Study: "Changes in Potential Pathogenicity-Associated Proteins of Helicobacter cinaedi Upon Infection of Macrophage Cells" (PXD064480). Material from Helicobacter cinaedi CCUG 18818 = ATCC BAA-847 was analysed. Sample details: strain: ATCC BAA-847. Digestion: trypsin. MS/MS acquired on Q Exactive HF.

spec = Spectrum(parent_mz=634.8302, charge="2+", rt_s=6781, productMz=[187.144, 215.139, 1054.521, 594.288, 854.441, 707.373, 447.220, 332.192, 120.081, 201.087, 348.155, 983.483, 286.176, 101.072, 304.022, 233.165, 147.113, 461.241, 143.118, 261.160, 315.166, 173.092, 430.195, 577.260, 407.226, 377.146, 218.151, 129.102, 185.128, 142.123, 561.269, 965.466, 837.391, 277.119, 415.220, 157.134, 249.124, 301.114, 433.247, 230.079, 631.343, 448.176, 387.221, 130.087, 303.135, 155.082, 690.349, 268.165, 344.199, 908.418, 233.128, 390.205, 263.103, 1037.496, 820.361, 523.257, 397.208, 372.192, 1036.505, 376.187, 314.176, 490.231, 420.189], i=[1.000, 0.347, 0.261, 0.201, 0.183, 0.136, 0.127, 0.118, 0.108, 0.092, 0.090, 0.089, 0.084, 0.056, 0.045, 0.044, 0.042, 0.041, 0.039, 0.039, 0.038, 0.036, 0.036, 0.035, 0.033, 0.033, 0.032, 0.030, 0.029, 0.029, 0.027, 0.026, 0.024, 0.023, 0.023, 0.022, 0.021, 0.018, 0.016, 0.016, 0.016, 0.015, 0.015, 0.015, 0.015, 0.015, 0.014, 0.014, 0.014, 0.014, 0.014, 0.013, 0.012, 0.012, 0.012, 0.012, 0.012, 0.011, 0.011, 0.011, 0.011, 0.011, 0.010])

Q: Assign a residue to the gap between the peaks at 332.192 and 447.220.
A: Gap: 115.028 | Match: aspartate (D) | Residue mass: 115.027

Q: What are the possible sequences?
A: TLAEFLFDNAK, 99%

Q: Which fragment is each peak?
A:
- 120.081: immonium F
- 129.102: y1-18
- 130.087: y1-17
- 147.113: y1
- 157.134: LA-28 internal
- 173.092: AE-28 internal
- 185.128: LA internal
- 187.144: a2
- 201.087: AE internal
- 215.139: b2
- 218.151: y2
- 230.079: DN internal
- 233.165: FL-28 internal
- 249.124: EF-28 internal
- 261.160: FL internal
- 263.103: FD internal
- 268.165: b3-18
- 277.119: EF internal
- 286.176: b3
- 301.114: DNA internal
- 315.166: y3-17
- 332.192: y3
- 348.155: AEF internal
- 372.192: EFL-18 internal
- 376.187: LFD internal
- 377.146: FDN internal
- 387.221: a4
- 390.205: EFL internal
- 397.208: b4-18
- 415.220: b4
- 430.195: y4-17
- 447.220: y4
- 461.241: LAEF internal
- 490.231: LFDN internal
- 523.257: FLFD internal
- 577.260: y5-17
- 594.288: y5
- 690.349: y6-17
- 707.373: y6
- 854.441: y7
- 965.466: y8-18
- 983.483: y8
- 1036.505: y9-18
- 1037.496: y9-17
- 1054.521: y9

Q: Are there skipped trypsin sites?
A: Missed cleavages: none.

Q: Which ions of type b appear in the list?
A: b2, b3 and b4.

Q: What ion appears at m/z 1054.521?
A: m/z 1054.521: y9, the last 9 residues (AEFLFDNAK), charge 1+.

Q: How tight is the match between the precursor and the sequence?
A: The m/z should be 634.8297 in theory, so the error is +0.8 ppm.